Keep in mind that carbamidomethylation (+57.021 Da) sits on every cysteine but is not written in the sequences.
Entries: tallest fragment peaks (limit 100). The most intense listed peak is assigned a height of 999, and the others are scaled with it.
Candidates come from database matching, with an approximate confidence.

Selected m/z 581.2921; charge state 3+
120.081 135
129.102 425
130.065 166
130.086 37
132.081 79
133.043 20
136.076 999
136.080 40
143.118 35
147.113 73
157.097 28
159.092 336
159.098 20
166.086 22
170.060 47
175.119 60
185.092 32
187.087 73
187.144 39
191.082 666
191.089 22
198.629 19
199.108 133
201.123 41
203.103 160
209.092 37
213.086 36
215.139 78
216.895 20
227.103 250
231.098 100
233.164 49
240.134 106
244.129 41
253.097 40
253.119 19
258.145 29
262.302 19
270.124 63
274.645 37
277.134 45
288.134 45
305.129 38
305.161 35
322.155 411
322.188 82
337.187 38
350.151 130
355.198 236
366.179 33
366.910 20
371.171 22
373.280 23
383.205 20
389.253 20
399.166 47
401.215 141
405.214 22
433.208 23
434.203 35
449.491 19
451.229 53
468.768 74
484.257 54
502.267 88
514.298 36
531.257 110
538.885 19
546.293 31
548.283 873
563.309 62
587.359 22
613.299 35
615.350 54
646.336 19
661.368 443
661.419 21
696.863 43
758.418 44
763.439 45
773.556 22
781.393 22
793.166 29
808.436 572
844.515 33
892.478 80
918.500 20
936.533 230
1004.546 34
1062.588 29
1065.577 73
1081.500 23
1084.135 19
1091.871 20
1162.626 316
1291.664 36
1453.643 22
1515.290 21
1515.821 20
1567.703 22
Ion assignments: 166.086 [y1 +F], 322.188 [y2 +R], 451.229 [y3 +E], 548.283 [y4 +P], 274.645 [y4^2], 661.368 [y5 +L], 808.436 [y6 +F], 936.533 [y7 +K], 468.768 [y7^2], 1065.577 [y8 +E], 1162.626 [y9 +P], 1291.664 [y10 +E], 646.336 [y10^2], 696.863 [y11^2 +T], 350.151 [b2 +YW], 1081.500 [b8], 305.161 [y2-NH3], 434.203 [y3-NH3], 531.257 [y4-NH3], 781.393 [y12-NH3^2], 322.155 [a2], 199.108 [internal EP-CO], 203.103 [internal TE-CO], 209.092 [internal EP-H2O], 213.086 [internal TE-H2O], 227.103 [internal EP], 231.098 [internal TE], 240.134 [internal EK-H2O], 258.145 [internal EK], 270.124 [internal WT-H2O], 288.134 [internal WT], 337.187 [internal PEK-H2O], 355.198 [internal PEK], 383.205 [internal PER], 389.253 [internal KFL], 405.214 [internal EKF], 502.267 [internal PEKF], 615.350 [internal PEKFL], 120.081 [immonium F], 136.076 [immonium Y], 159.092 [immonium W]
Suggested sequence: YWTEPEKFLPERF
Confidence in the match: 0.99
PTMs: none
Chemical formula: C85H116N18O22
Share of listed intensity explained: 66%
Bonds covered: 11 of 12

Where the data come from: organism=Homo sapiens. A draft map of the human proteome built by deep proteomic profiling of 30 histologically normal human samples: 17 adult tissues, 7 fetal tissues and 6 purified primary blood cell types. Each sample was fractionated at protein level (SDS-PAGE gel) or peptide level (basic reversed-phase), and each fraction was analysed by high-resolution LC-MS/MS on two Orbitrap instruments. Experimental condition: clinical group: histologically normal; time: fetal; material: liver; extract: basic reversed-phase peptide fractionation; method: basic reversed-phase fractionation, LTQ Orbitrap Elite; fraction: 18. Which fragmentation method? HCD.